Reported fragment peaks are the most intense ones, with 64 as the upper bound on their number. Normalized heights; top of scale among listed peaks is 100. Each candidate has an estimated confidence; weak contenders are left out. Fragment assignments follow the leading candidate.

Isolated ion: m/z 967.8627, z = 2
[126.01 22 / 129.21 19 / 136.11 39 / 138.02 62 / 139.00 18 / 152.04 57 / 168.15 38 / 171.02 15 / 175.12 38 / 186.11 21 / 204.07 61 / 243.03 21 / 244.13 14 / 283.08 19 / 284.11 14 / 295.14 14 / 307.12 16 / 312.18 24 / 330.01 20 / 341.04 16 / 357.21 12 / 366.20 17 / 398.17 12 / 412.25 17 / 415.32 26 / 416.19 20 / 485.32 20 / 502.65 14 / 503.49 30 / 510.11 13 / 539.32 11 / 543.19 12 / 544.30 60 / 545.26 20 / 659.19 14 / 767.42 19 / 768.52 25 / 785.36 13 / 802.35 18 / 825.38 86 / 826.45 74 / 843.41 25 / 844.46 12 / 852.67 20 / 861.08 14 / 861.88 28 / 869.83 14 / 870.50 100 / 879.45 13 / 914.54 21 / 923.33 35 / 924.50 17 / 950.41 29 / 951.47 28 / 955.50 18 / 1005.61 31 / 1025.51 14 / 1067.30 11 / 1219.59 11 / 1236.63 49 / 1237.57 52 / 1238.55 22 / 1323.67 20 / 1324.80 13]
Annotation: 175.12 = y1, 503.49 = b5, 785.36 = b8, 914.54 = b9, 415.32 = y4-H3PO4, 544.30 = y5-H3PO4, 659.19 = y6-H3PO4, 923.33 = y8-H3PO4, 1237.57 = y11-H3PO4, 312.18 = b3-NH3, 398.17 = b4-H2O, 485.32 = b5-H2O, 767.42 = b8-H2O, 545.26 = y5-H3PO4+i, 924.50 = y8-H3PO4+i, 1238.55 = y11-H3PO4+i
Top candidate: KAESSPNAEPS[Phospho]DEGNS[Phospho]R, probability 95%
PTMs: phosphorylation on S11 and phosphorylation on S16
Elemental formula: C69H113N23O38P2
Calculated monoisotopic mass: 1933.7092 Da
Intensity explained: 25%
Backbone bonds with an ion: 4 of 16
Source protein: SPARC-like protein 1 (Sparcl1, P70663)
Order not fixed by the main ion series: K1-S5, P6-A8, P10-S16

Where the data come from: The specimen is from Mus musculus. Instrument used: Orbitrap Fusion Lumos. Low-resolution MS/MS; allow 0.5 m/z on fragment masses.